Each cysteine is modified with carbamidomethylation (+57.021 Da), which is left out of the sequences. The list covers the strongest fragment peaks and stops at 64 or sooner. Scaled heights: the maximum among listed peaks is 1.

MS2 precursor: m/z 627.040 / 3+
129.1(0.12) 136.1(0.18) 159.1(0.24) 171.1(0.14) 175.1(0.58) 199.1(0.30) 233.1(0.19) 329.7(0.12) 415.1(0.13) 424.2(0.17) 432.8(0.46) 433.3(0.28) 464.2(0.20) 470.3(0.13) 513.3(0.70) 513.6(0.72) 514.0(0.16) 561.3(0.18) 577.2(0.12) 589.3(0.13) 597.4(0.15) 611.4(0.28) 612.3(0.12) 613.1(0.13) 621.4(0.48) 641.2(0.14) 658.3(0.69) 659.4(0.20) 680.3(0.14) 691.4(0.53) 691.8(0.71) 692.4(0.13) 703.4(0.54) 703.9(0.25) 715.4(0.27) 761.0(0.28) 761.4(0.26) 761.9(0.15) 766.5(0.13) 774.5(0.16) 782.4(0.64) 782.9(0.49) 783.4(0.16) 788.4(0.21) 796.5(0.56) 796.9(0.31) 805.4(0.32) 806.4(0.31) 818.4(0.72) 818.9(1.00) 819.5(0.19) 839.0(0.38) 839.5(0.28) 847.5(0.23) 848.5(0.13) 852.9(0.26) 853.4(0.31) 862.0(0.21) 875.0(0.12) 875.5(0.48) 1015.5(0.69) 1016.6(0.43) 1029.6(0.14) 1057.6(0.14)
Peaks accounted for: 175.1 y1, 561.3 y4, 658.3 y5, 329.7 y5²⁺, 805.4 y6, 1015.5 y8, 691.8 y11²⁺, 513.6 y12³⁺, 432.8 b7²⁺, 611.4 b10²⁺, 703.4 b12²⁺, 796.5 b13²⁺, 853.4 b14²⁺, 641.2 y5-NH3, 199.1 a2, 470.3 a4, 621.4 precursor-H2O³⁺, 159.1 immonium W, 659.4 y5+i, 1016.6 y8+i
Proposed peptide: LIDRPLRPLFPSWLR
Probability: 99%
Competing matches: nothing close
Mods: none
Bond coverage: 9 of 14
From protein: Polyribonucleotide nucleotidyltransferase (pnp, Q115K2)
Protein positions: 92-106
Organism: Trichodesmium erythraeum
Order not shown by the fragments: L1-D3, P5-R7, P8-L9

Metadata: Sample source (organism): Trichodesmium erythraeum IMS101. Sample conditions: strain: IMS101. Proteins were subjected to digestion with trypsin. Acquisition instrument: Orbitrap Fusion. Fragments were measured at unit resolution, so match them within 0.5 m/z.